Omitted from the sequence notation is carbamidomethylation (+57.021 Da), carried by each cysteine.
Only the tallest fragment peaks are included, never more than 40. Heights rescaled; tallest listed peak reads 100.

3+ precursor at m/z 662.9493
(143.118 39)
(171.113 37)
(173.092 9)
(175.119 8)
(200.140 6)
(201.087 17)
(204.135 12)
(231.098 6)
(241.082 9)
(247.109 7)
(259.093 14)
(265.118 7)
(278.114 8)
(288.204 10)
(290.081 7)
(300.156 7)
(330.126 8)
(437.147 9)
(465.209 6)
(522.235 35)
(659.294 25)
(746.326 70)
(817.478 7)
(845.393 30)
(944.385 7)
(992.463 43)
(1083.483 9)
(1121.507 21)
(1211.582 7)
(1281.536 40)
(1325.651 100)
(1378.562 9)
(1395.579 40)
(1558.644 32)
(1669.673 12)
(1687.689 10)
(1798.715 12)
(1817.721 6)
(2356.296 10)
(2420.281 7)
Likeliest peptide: VAEEYNCEFVSHGCTGK (confidence 0.99)
Formula: C83H123N23O30S2
Mass error: +0.7 ppm
Matched intensity: 75%
Bonds covered: 14 of 16
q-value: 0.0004
Organism: Sordaria macrospora
Order not shown by the fragments: C14-T15, G16-K17
Annotated peaks:
(143.118 39) a2
(171.113 37) b2
(173.092 9) internal AE-CO
(175.119 8) unassigned
(200.140 6) unassigned
(201.087 17) internal AE
(204.135 12) y2
(231.098 6) internal EE-CO
(241.082 9) internal EE-H2O
(247.109 7) unassigned
(259.093 14) internal EE
(265.118 7) unassigned
(278.114 8) internal YN
(288.204 10) unassigned
(290.081 7) internal CE
(300.156 7) b3
(330.126 8) unassigned
(437.147 9) internal CEF
(465.209 6) y4
(522.235 35) y5
(659.294 25) y6
(746.326 70) y7
(817.478 7) unassigned
(845.393 30) y8
(944.385 7) y16 2+
(992.463 43) y9
(1083.483 9) unassigned
(1121.507 21) y10
(1211.582 7) unassigned
(1281.536 40) y11
(1325.651 100) unassigned
(1378.562 9) y12-NH3
(1395.579 40) y12
(1558.644 32) y13
(1669.673 12) y14-H2O
(1687.689 10) y14
(1798.715 12) y15-H2O
(1817.721 6) unassigned
(2356.296 10) unassigned
(2420.281 7) unassigned

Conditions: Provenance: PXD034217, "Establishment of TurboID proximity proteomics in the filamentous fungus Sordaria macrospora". The sample was sourced from Sordaria macrospora. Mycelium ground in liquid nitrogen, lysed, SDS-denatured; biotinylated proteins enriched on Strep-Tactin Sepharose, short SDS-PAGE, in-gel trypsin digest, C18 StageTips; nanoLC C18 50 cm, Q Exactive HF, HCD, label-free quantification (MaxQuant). Experimental condition: material: mycelium; medium: Sordaria Westergaard's medium with 50 nM biotin and 40 mg/L arginine; time: 4 days growth; treatment: biotin boost 10 µM, 30 min; extract: biotin affinity purification (Strep-Tactin). Protease for the digest: trypsin. These spectra were measured on Q Exactive HF. Fragment peaks have been charge-reduced to 1+ wherever their charge could be determined.